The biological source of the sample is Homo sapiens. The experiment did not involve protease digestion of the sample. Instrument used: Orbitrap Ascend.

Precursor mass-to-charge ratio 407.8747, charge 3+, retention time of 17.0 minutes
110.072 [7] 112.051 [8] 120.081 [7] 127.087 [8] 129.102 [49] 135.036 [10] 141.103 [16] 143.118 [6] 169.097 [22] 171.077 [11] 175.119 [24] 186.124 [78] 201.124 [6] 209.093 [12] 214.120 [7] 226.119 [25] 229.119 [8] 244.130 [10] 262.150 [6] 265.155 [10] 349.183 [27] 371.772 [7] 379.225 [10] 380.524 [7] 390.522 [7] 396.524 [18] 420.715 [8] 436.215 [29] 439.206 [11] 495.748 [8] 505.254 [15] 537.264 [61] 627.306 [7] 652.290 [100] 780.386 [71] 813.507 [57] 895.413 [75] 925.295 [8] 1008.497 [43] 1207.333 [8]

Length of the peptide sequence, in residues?
The peptide has 11 residues.

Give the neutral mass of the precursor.
It is 1220.602 Da, since (m/z − 1.00728) × 3 gives that value.

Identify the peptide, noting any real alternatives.
NVIDKDTSSSR
Confidence: 0.99

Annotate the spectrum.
{"175.119": "y1", "262.150": "y2", "349.183": "y3", "436.215": "y4", "537.264": "y5", "652.290": "y6", "780.386": "y7", "895.413": "y8", "1008.497": "y9", "214.120": "b2", "439.206": "y8-H2O^2+", "495.748": "y9-H2O^2+", "186.124": "a2", "201.124": "int(ID-CO)", "229.119": "int(ID)", "244.130": "int(DK)"}

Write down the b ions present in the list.
b2.

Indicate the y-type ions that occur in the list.
y1, y2, y3, y4, y5, y6, y7, y8 and y9.